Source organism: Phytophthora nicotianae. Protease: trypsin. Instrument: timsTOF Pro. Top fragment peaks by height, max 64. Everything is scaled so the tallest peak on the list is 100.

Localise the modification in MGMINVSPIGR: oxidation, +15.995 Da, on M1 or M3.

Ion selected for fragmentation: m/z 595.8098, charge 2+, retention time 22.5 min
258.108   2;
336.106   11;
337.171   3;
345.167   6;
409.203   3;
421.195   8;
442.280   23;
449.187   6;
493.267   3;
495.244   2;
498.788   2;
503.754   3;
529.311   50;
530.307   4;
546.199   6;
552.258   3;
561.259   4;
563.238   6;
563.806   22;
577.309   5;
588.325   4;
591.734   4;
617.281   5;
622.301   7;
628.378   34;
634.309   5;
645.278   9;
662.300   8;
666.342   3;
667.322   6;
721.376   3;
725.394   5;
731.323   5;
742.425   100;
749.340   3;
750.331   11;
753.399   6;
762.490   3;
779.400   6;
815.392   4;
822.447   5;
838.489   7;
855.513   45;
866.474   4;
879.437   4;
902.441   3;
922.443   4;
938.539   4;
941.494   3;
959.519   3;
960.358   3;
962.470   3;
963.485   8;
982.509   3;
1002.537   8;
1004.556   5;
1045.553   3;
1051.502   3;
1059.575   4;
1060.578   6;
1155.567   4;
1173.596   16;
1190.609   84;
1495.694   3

Ion evidence (y(9) at 1002.537 and y(10) at 1059.575) fits M3, not M1. The modification resides on M3; written in full, MGM[Oxidation]INVSPIGR.

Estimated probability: 95%
Peak annotations: 336.106 -> b(3); 421.195 -> a(4); 442.280 -> y(4); 449.187 -> b(4); 493.267 -> y(9)-NH3²⁺; 529.311 -> y(5); 546.199 -> b(5)-NH3; 563.238 -> b(5); 563.806 -> p-CH4SO²⁺; 628.378 -> y(6); 634.309 -> a(6); 645.278 -> b(6)-NH3; 662.300 -> b(6); 725.394 -> y(7)-NH3; 731.323 -> b(7)-H2O; 742.425 -> y(7); 749.340 -> b(7); 838.489 -> y(8)-NH3; 855.513 -> y(8); 1002.537 -> y(9); 1059.575 -> y(10); 1190.609 -> p